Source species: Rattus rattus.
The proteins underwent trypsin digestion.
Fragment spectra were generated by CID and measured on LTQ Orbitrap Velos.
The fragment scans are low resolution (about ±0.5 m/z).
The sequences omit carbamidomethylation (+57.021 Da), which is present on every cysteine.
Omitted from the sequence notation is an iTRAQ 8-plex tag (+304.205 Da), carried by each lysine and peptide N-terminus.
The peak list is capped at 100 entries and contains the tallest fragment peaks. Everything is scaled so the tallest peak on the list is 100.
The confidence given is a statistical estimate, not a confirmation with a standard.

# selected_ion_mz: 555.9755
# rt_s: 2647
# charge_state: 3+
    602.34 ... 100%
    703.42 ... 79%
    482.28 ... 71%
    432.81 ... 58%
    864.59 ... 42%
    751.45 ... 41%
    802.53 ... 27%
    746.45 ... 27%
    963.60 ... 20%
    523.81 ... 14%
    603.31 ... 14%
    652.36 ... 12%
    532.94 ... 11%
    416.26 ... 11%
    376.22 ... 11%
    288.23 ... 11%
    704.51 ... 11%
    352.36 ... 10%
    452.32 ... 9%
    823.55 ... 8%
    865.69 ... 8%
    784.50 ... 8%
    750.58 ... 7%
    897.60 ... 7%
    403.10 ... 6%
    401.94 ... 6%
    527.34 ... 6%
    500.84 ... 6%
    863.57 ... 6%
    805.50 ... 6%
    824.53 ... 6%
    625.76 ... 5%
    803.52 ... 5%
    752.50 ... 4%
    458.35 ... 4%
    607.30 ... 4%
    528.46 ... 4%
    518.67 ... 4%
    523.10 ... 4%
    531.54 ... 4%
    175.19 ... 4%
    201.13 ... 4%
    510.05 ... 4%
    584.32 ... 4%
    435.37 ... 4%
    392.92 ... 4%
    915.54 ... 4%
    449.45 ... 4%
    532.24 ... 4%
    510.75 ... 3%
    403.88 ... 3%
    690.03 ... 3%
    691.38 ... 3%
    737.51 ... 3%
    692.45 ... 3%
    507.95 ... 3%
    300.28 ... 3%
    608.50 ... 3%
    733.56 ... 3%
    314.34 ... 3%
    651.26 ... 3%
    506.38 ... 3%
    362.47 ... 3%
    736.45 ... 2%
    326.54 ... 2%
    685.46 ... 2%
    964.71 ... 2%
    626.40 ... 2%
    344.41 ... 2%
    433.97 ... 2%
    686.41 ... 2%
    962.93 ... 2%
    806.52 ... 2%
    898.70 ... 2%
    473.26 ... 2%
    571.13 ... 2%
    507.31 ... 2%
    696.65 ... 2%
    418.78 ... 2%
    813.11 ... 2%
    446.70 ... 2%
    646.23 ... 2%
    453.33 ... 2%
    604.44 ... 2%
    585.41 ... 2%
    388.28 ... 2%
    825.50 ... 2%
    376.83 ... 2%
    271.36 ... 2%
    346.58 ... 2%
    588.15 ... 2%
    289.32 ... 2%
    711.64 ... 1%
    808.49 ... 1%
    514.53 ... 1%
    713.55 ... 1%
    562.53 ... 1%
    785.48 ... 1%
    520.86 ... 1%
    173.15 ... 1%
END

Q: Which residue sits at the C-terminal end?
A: Arginine (R).

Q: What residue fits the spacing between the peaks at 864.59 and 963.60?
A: That is a gap of 99.01, so it matches valine (V) (residue mass 99.07).

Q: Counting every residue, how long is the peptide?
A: 12 amino acid residues.

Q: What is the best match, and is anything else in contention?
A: M(ox)AEVLVTGEQLR, 99%

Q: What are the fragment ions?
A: 602.34 (y5), 703.42 (y6), 482.28 (b6++), 432.81 (b5++), 864.59 (b5), 751.45 (b4), 802.53 (y7), 746.45 (b11++), 963.60 (b6), 523.81 (b7-H2O++), 603.31 (y5 13C), 652.36 (b3), 532.94 (b7++), 416.26 (y3), 376.22 (b4++), 288.23 (y2), 704.51 (y6 13C), 352.36 (y6++), 452.32 (b1), 865.69 (b5 13C), 401.94 (y7++), 527.34 (y4-H2O), 803.52 (y7 13C), 752.50 (b4 13C), 458.35 (y8++), 175.19 (y1), 584.32 (y5-H2O), 915.54 (y8), 507.95 (y9++), 964.71 (b6 13C), 453.33 (b1 13C), 585.41 (y5-H2O 13C)

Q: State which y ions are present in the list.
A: y1, y2, y3, y5, y6, y7, y8 and y9.

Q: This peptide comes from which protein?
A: DEP domain containing MTOR-interacting protein (Deptor, F1M8Y4, Rattus norvegicus), residues 30 to 41.